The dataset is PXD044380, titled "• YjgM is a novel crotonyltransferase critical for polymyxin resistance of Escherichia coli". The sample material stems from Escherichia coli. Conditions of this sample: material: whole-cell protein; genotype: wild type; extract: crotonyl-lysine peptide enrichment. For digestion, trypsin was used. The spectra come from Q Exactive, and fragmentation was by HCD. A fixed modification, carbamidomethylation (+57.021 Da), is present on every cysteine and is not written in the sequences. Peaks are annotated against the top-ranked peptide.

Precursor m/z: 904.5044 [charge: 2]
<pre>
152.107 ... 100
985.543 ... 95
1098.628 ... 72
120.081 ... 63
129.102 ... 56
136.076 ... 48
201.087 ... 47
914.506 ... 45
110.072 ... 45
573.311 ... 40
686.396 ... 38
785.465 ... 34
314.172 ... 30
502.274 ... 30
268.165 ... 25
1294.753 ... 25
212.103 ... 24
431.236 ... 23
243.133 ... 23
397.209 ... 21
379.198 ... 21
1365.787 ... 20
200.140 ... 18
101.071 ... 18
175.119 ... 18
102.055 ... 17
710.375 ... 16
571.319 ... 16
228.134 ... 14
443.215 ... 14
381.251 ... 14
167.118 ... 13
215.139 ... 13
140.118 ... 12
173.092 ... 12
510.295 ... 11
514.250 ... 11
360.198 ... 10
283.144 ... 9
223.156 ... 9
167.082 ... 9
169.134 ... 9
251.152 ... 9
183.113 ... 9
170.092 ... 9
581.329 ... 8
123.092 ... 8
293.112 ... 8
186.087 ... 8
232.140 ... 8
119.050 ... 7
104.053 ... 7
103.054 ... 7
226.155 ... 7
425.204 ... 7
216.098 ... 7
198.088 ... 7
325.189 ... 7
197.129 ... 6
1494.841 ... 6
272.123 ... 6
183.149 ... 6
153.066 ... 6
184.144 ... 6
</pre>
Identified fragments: y10+ (985.543), y11+ (1098.628), b2+ (201.087), y9+ (914.506), y6+ (573.311), y7+ (686.396), y8+ (785.465), b3+ (314.172), y5+ (502.274), internal AK(+68.03) (268.165), y12+ (1294.753), y4+ (431.236), internal EL (243.133), internal EAK(+68.03) (397.209), internal EAK(+68.03)-H2O (379.198), y13+ (1365.787), y1+ (175.119), imm E (102.055), b6+ (710.375), b4+ (443.215), internal AK(+68.03)L (381.251), internal EL-CO (215.139), a2+ (173.092), internal LEAK(+68.03) (510.295), b5+ (514.250), y3+ (360.198), internal AN (186.087), b4-H2O+ (425.204), y14+ (1494.841)
Plausible peptides:
1. AELEAK(+68.03)LAEVLAAANAR - fairly confident
Mods: crotonylation on K6
Calculated monoisotopic mass: 1806.9840 Da
Share of listed intensity explained: 55%
Cleavages seen: 14 of 16
Protein's organism: Escherichia coli
Order not shown by the fragments: A1-E2, N15-A16